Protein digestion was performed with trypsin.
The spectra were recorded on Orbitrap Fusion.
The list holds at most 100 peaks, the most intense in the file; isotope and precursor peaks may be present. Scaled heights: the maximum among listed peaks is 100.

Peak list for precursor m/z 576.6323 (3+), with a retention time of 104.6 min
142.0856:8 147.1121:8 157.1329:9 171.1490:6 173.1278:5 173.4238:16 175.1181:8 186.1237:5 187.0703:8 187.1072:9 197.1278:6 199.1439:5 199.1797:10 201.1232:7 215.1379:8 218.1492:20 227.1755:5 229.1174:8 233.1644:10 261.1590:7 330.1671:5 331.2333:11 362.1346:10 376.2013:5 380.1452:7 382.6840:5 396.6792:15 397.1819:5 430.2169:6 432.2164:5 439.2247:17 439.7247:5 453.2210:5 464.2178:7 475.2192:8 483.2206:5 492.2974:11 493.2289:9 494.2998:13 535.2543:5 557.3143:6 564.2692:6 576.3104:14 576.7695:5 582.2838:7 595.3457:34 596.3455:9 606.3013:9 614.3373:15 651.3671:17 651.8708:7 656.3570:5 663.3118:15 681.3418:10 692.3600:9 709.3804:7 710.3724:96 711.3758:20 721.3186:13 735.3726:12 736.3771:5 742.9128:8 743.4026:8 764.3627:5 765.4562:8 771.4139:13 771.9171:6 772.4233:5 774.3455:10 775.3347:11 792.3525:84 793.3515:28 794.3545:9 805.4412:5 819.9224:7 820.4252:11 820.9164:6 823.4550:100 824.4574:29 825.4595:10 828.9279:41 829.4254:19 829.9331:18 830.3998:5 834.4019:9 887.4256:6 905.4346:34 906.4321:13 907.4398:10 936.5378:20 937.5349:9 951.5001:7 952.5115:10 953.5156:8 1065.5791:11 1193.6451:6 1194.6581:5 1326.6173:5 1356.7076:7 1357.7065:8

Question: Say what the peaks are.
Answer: y1 +K (147.1121), y2 +A (218.1492), y3 +I (331.2333), y4 +Y (494.2998), y5 +T (595.3457), y6 +D (710.3724), y7 +L (823.4550), y8 +I (936.5378), y9 +E (1065.5791), y10 +Q (1193.6451), y11 +Y (1356.7076), y12 2+ +K (742.9128), y13 2+ +G (771.4139), y14 2+ +N[+0.9840] (828.9279), b2 +AN[+0.9840] (187.0703), b5 +GKY (535.2543), b6 +Q (663.3118), b7 +E (792.3525), b7 2+ (396.6792), b8 +I (905.4346), b8 2+ (453.2210), y2-NH3 (201.1232), y6-H2O (692.3600), y7-H2O (805.4412), y14-H2O 2+ (819.9224), b7-H2O (774.3455), b7-NH3 (775.3347), b8-H2O (887.4256), GK internal (186.1237), IL-CO internal (199.1797), IL internal (227.1755), LD internal (229.1174), LDT internal (330.1671), DTY-H2O internal (362.1346), DTY internal (380.1452), LDTY internal (493.2289), b7 2+ iso1 (397.1819), y5 iso1 (596.3455), y6 iso1 (711.3758), y13 2+ iso1 (771.9171), y13 2+ iso2 (772.4233), b7 iso1 (793.3515), b7 iso2 (794.3545), y14-H2O 2+ iso1 (820.4252), y7 iso1 (824.4574), y7 iso2 (825.4595), y14 2+ iso1 (829.4254), y14 2+ iso2 (829.9331), b8 iso1 (906.4321), b8 iso2 (907.4398), y8 iso1 (937.5349), y10 iso1 (1194.6581), y11 iso1 (1357.7065)

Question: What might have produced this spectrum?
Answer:
  AN[+0.9840]GKYQEILDTYIAK (almost certain)

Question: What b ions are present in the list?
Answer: b2, b5, b6, b7 and b8.

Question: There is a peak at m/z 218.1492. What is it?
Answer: The ion y2 gives the peak at m/z 218.1492; it corresponds to the last 2 residues (AK), charge 1+.

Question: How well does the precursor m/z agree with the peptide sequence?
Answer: Compared with the calculated m/z (576.6332), the error amounts to -1.6 ppm.